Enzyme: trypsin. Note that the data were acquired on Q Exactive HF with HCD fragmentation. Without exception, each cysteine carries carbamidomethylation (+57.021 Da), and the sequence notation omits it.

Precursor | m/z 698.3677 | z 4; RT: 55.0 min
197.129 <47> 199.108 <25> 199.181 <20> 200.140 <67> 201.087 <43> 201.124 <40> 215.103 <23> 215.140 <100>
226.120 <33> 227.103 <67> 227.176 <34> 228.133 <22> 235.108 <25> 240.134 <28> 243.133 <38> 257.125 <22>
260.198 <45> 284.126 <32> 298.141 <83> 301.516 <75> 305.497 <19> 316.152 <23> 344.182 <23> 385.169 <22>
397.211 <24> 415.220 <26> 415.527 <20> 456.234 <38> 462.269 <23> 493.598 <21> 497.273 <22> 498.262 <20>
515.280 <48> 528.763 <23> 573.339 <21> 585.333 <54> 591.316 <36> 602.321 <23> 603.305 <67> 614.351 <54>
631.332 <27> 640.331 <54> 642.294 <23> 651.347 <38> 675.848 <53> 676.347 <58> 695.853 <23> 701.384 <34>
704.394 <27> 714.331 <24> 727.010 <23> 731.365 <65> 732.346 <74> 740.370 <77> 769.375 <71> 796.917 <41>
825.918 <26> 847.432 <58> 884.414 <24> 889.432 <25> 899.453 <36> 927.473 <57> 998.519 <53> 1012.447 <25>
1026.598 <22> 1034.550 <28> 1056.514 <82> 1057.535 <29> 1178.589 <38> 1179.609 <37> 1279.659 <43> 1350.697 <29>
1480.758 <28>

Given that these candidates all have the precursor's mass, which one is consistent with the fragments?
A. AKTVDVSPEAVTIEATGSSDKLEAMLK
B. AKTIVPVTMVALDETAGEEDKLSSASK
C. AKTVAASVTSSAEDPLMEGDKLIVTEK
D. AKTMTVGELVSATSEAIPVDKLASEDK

A

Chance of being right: 0.99
Marked peaks: 298.141 = PEA internal | 740.370 = y14^2+ | 200.140 = b2 | 731.365 = y14-18^2+ | 676.347 = y13^2+ 13C | 847.432 = y16^2+ | 927.473 = b9 | 614.351 = b6 | 640.331 = y12^2+ | 998.519 = b10 | 675.848 = y13^2+ | 515.280 = b5 | 260.198 = y2 | 1279.659 = y12 | 796.917 = y15^2+ | 1178.589 = y11 | 591.316 = y5 | 701.384 = b7 | 1350.697 = y13 | 1034.550 = y9 | 704.394 = y6 | 631.332 = y12-18^2+ | 415.220 = TVDV internal | 344.182 = TIE internal | 316.152 = TVD internal | 462.269 = y4 | 497.273 = b5-18 | 385.169 = SPEA internal | 498.262 = b5-17